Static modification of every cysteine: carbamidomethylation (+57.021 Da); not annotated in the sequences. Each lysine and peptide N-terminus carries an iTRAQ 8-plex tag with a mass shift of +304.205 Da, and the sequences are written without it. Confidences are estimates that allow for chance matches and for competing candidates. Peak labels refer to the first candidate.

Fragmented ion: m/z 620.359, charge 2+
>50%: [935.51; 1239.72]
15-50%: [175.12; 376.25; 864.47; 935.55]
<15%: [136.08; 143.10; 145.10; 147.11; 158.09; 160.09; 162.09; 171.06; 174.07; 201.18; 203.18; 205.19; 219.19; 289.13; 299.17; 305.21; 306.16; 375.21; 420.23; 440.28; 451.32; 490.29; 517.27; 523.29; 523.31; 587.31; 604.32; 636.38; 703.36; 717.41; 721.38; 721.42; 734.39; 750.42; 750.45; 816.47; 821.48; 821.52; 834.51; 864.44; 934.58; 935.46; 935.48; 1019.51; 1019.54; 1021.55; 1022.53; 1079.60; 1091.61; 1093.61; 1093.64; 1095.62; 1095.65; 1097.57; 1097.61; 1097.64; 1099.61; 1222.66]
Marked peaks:
y1 175.12
y2 306.16
y4 490.29
y5 604.32
y6 717.41
y7 864.47
b1 376.25
b2 523.31
b4 750.45
b5 821.48
b6 934.58
y2-NH3 289.13
precursor 1239.72
int. LNA 299.17
cleaved tag 305.21
Peptide: AFLNAIMR 99%
Modifications: only the fixed ones
Monoisotopic mass: 1238.7112 Da
Backbone bonds with an ion: 7 of 7
Precursor neutral mass: 1238.703 Da
Order taken from the database: none

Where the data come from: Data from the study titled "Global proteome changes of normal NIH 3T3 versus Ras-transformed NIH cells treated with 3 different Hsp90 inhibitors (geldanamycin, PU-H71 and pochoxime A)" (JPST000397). The sample comes from Mus musculus. The sample: material: cultured fibroblast cells; time: 24 h treatment; medium: DMEM with 10% fetal bovine serum; mixed in run: normal NIH-3T3 and Ras-transformed NIH-3T3 cells treated with vehicle (DMSO), geldanamycin, PU-H71 or pochoxime A. Proteolytic enzyme: trypsin. Instrument used: TripleTOF 5600.